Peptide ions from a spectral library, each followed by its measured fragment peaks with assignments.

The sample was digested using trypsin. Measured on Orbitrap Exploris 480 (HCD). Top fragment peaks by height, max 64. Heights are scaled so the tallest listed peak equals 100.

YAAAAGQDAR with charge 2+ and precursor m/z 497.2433
m/z: 110.072 Int.: 34
m/z: 112.087 Int.: 4 (immonium R-NH3)
m/z: 115.087 Int.: 8
m/z: 124.334 Int.: 2
m/z: 129.103 Int.: 7
m/z: 136.076 Int.: 25 (immonium Y)
m/z: 138.067 Int.: 4
m/z: 140.084 Int.: 2
m/z: 143.083 Int.: 6
m/z: 156.078 Int.: 4
m/z: 157.110 Int.: 3 (y1-H2O)
m/z: 175.120 Int.: 10 (y1)
m/z: 207.114 Int.: 17 (a2)
m/z: 212.142 Int.: 6
m/z: 214.120 Int.: 3 (internal AAA)
m/z: 226.121 Int.: 3
m/z: 226.157 Int.: 7
m/z: 230.152 Int.: 3
m/z: 235.109 Int.: 19 (b2)
m/z: 239.115 Int.: 10
m/z: 246.157 Int.: 9 (y2)
m/z: 249.099 Int.: 24
m/z: 254.156 Int.: 4
m/z: 255.147 Int.: 40
m/z: 267.110 Int.: 39
m/z: 267.146 Int.: 3
m/z: 272.173 Int.: 29
m/z: 277.096 Int.: 3
m/z: 295.107 Int.: 7
m/z: 305.754 Int.: 2
m/z: 306.152 Int.: 10 (b3)
m/z: 324.131 Int.: 3
m/z: 350.149 Int.: 11
m/z: 368.158 Int.: 100
m/z: 377.188 Int.: 3 (b4)
m/z: 378.145 Int.: 2
m/z: 396.156 Int.: 7
m/z: 400.269 Int.: 3
m/z: 424.148 Int.: 27
m/z: 424.209 Int.: 2
m/z: 461.179 Int.: 3
m/z: 469.207 Int.: 23
m/z: 469.286 Int.: 2
m/z: 479.192 Int.: 6
m/z: 479.315 Int.: 3
m/z: 480.299 Int.: 23
m/z: 546.263 Int.: 17 (y5)
m/z: 579.327 Int.: 3
m/z: 580.336 Int.: 4
m/z: 598.968 Int.: 2
m/z: 617.305 Int.: 20 (y6)
m/z: 688.338 Int.: 16 (y7)
m/z: 736.413 Int.: 2
m/z: 759.378 Int.: 30 (y8)
m/z: 802.649 Int.: 2
m/z: 830.408 Int.: 11 (y9)
m/z: 831.428 Int.: 2
Match probability: 99%

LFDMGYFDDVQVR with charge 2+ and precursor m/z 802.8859
m/z: 104.054 Int.: 64 (immonium M)
m/z: 120.081 Int.: 93 (immonium F)
m/z: 129.103 Int.: 45
m/z: 130.087 Int.: 13
m/z: 136.077 Int.: 100 (immonium Y)
m/z: 147.114 Int.: 20
m/z: 159.093 Int.: 12
m/z: 175.121 Int.: 15 (y1)
m/z: 186.126 Int.: 22
m/z: 187.109 Int.: 44 (internal DV-CO)
m/z: 201.125 Int.: 13
m/z: 215.104 Int.: 32 (internal DV)
m/z: 215.140 Int.: 43
m/z: 227.105 Int.: 16
m/z: 233.166 Int.: 46 (a2)
m/z: 243.135 Int.: 34
m/z: 244.094 Int.: 15
m/z: 249.162 Int.: 13
m/z: 256.145 Int.: 13
m/z: 261.162 Int.: 14 (b2)
m/z: 272.126 Int.: 14
m/z: 284.139 Int.: 21
m/z: 332.196 Int.: 24
m/z: 376.189 Int.: 67 (b3)
m/z: 412.200 Int.: 28
m/z: 461.239 Int.: 27
m/z: 501.318 Int.: 22 (y4)
m/z: 560.309 Int.: 21
m/z: 616.344 Int.: 29 (y5)
m/z: 631.348 Int.: 32
m/z: 675.353 Int.: 18
m/z: 731.376 Int.: 38 (y6)
m/z: 744.376 Int.: 12
m/z: 752.875 Int.: 15
m/z: 753.378 Int.: 30
m/z: 753.875 Int.: 34
m/z: 760.385 Int.: 13
m/z: 761.398 Int.: 22
m/z: 774.421 Int.: 15
m/z: 795.389 Int.: 14
m/z: 812.910 Int.: 16
m/z: 817.910 Int.: 14
m/z: 826.911 Int.: 30
m/z: 827.412 Int.: 35
m/z: 874.430 Int.: 33
m/z: 878.439 Int.: 80 (y7)
m/z: 889.504 Int.: 15
m/z: 895.451 Int.: 13
m/z: 908.450 Int.: 23
m/z: 908.944 Int.: 30
m/z: 932.432 Int.: 14
m/z: 1019.463 Int.: 13
m/z: 1031.077 Int.: 13
m/z: 1041.499 Int.: 40 (y8)
m/z: 1055.597 Int.: 28
m/z: 1098.527 Int.: 99 (y9)
m/z: 1150.568 Int.: 20
m/z: 1151.572 Int.: 20
m/z: 1159.584 Int.: 23
m/z: 1160.579 Int.: 29
m/z: 1161.567 Int.: 16
m/z: 1223.689 Int.: 49
m/z: 1229.576 Int.: 26 (y10)
m/z: 1344.596 Int.: 57 (y11)
Match probability: 90%